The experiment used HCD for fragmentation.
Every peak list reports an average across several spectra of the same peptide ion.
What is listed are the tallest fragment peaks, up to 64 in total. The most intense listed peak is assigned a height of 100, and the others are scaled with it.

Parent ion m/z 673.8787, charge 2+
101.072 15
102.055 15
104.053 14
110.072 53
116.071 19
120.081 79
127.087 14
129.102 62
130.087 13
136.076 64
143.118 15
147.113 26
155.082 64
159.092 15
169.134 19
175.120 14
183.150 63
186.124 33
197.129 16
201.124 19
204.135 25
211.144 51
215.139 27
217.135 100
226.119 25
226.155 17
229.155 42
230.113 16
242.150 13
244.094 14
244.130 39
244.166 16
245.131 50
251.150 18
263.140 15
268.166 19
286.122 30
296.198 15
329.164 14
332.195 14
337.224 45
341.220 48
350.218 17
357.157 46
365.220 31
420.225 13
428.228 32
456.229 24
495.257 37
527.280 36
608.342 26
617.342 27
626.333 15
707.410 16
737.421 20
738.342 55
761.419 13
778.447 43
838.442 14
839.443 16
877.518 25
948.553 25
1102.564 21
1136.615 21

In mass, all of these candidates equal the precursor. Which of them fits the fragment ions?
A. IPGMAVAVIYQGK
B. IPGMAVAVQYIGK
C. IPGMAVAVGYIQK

A
The b and y ion matches total 13 for A, 11 for B and 10 for C.

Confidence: confident
Peaks accounted for: imm. Q (101.07), imm. M (104.05), y1-18 (129.10), y1-17 (130.09), imm. Y (136.08), y1 (147.11), a2 (183.15), y2-18 (186.12), y2 (204.14), b2 (211.14), internal AVA (242.15), b3 (268.17), internal PGM (286.12), y3 (332.20), internal AVAV (341.22), internal PGMA (357.16), internal PGMAV (456.23), y4 (495.26), y5 (608.34), y12^2+ (617.34), y6 (707.41), y7-17 (761.42), y7 (778.45), y8 (877.52), y9 (948.55), y11 (1136.62)